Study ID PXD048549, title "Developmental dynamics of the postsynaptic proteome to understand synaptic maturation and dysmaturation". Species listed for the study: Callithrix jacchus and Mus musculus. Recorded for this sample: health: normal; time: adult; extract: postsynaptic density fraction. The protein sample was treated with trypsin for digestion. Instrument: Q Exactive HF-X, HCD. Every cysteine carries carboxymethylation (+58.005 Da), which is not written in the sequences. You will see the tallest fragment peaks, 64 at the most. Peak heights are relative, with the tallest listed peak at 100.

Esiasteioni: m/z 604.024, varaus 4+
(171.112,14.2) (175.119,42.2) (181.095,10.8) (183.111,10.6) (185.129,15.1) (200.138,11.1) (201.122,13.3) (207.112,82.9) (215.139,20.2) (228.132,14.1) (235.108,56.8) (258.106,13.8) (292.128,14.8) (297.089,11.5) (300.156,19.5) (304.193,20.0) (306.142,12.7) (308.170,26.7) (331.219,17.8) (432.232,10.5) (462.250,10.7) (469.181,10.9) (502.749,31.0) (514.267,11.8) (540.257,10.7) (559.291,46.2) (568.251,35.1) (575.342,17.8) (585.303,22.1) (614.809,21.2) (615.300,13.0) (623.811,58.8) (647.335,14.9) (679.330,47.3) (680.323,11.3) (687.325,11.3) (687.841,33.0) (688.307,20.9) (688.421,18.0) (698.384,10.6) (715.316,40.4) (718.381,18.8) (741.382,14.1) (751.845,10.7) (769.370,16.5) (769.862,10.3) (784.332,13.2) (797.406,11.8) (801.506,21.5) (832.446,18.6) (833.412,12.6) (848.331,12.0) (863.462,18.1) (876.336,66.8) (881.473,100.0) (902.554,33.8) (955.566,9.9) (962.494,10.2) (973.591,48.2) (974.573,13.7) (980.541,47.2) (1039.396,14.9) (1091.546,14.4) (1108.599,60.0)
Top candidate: VAHMEFCYQELCQLAAERR 99%
Mods: only the fixed ones
Chemical formula: C102H157N29O33S3
Intensity explained: 39%
Bonds covered: 11 of 18
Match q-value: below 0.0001
Observed mass: 2412.067 Da
Order not shown by the fragments: V1-A2, M4-E5, C12-E17
Assigned peaks:
b7 876.336
y10^2+ 623.811
y11-NH3^2+ 679.330
y9^2+ 559.291
y1 175.119
b6 715.316
b5 568.251
y11^2+ 687.841
y8^2+ 502.749
b3 308.170
y5-NH3 585.303
y10-H2O^2+ 614.809
y2 331.219
y12^2+ 769.370
b8 1039.396
b2 171.112
y10-NH3^2+ 615.300
y4-NH3 514.267
a6 687.325
int(AHME) 469.181
a5 540.257
y6-NH3 698.384